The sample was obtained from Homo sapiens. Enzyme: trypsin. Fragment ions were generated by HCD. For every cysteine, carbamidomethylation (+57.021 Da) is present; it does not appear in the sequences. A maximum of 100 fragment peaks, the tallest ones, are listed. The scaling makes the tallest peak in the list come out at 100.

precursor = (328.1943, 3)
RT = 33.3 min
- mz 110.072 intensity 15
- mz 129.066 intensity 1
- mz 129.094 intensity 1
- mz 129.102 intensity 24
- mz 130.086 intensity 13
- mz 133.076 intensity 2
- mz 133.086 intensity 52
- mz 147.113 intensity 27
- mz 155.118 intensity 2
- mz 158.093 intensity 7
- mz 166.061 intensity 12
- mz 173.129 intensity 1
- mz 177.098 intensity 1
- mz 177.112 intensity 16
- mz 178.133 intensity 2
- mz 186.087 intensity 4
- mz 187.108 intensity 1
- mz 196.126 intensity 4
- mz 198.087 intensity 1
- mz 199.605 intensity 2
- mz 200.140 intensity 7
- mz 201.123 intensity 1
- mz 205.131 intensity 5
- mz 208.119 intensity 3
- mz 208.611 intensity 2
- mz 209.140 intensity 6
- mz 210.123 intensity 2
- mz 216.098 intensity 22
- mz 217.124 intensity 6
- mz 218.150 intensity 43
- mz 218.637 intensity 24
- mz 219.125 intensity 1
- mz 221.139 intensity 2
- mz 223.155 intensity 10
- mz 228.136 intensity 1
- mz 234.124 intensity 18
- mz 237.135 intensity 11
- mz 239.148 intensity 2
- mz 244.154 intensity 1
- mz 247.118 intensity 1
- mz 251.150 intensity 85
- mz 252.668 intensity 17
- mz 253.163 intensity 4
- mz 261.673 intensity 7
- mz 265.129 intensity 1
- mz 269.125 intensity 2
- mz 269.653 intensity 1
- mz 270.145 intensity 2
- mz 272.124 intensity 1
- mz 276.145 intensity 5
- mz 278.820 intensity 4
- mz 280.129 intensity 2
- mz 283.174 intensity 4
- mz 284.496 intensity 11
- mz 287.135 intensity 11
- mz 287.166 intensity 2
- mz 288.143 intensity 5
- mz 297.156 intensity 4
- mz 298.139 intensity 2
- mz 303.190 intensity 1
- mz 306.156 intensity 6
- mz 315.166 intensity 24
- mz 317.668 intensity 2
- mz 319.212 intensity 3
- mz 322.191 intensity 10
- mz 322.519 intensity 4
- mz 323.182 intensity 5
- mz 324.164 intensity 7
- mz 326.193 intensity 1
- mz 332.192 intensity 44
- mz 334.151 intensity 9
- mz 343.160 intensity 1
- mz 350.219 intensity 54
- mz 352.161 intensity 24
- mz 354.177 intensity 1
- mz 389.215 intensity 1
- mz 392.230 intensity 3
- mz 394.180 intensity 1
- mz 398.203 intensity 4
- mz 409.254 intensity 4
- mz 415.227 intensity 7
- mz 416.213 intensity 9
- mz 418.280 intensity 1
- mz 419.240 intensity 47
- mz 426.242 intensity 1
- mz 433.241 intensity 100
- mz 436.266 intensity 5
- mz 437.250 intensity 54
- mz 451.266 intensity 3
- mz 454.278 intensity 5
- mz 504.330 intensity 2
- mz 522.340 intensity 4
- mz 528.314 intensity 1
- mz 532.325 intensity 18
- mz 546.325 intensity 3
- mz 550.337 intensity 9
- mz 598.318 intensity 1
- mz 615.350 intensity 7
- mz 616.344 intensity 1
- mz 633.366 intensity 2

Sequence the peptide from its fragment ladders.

The precursor appears at m/z 328.1943 with charge 3+; its neutral mass is 981.561 Da.

y ladder from the C-terminus, baseline water + proton = 19.018:
y1 147.113: +128.095 = K
y2 218.150: +71.037 = A
y3 332.192: +114.042 = N
y4 433.241: +101.049 = T
y5 546.325: +113.084 = L/I
Subtracting the last y ion from MH+: 436.24 = an unassigned stretch

b-ion series, N-terminus onward, starting at 1.007 (a proton):
b2 251.150: +250.143 = a gap, perhaps H + L/I
b3 350.219: +99.069 = V
b4 437.250: +87.031 = S
b5 550.337: +113.087 = L/I

Together the steps give {250.143}VSLTNAK, with each open stretch written as its mass. Any L could be I.

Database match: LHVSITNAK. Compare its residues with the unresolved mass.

LH weighs 250.143, for the gap of 250.143.
Peptide mass: 981.561 Da (calculated).

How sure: very strong, 99%
Assignments:
433.24  y4
251.15  b2
437.25  b4
350.22  b3
419.24  b4-H2O
332.19  y3
218.15  y2
147.11  y1
315.17  y3-NH3
129.10  y1-H2O
216.10  int(TN)
532.33  b5-H2O
110.07  immonium H
130.09  y1-NH3
287.14  int(TNA)
237.14  int(HV)
322.19  precursor-H2O+++
223.16  a2
550.34  b5
416.21  y4-NH3
415.23  y4-H2O
324.16  int(HVS)
158.09  int(NA-CO)
200.14  y2-H2O
615.35  y6-H2O
217.12  y4++
306.16  int(HVS-H2O)
209.14  int(HV-CO)
522.34  a5
409.25  a4
322.52  precursor-NH3+++
186.09  int(NA)
546.33  y5
208.12  y4-H2O++
269.13  int(TNA-H2O)
210.12  b4-H2O++
208.61  y4-NH3++
201.12  y2-NH3
426.24  y8-H2O++
326.19  b6++
198.09  int(TN-H2O)
528.31  y5-H2O
187.11  int(VS)